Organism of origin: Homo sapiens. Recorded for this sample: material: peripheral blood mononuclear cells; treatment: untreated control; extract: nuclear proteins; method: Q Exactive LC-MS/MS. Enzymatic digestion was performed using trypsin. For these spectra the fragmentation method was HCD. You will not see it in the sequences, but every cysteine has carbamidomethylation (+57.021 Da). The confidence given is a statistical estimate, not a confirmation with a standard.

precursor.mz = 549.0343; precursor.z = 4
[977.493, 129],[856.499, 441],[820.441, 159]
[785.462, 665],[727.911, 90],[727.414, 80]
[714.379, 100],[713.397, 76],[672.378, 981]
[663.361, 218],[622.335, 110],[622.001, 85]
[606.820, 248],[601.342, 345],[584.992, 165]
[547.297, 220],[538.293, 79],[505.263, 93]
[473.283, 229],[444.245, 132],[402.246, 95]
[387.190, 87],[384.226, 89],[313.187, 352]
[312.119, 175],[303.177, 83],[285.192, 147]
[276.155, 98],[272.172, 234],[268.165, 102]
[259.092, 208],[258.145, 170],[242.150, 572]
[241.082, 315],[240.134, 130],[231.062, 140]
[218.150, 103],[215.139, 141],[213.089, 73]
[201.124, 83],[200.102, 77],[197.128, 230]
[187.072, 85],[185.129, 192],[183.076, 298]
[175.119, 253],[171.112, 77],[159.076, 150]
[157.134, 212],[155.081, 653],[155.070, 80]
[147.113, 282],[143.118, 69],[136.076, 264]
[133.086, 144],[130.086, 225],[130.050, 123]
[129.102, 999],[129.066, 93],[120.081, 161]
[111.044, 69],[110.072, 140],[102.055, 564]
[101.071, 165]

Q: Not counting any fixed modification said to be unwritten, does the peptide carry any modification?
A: Yes (cyclisation to pyroglutamate on the N-terminus).

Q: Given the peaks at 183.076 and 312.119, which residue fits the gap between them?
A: Gap of 129.043 observed, consistent with residue mass 129.043 for glutamate (E).

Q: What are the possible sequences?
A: [-17.0265]-QAEEIGEKLHRTELATQEK - 99%

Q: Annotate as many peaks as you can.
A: 129.102 y1-18 | 155.081 a2 | 102.055 immonium E | 183.076 b2 | 147.113 y1 | 606.820 y10(2+) | 130.086 y1-17 | 547.297 y14(3+) | 663.361 y11(2+) | 312.119 b3 | 258.145 y2-18 | 101.071 immonium Q | 584.992 y15(3+) | 820.441 y14(2+) | 110.072 immonium H | 276.155 y2 | 505.263 y4 | 727.911 y12(2+) iso1 | 387.190 y3-17 | 727.414 y12(2+) | 538.293 y9(2+)

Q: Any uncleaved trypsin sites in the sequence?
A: 2 (after K8 and R11).

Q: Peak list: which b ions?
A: b2 and b3.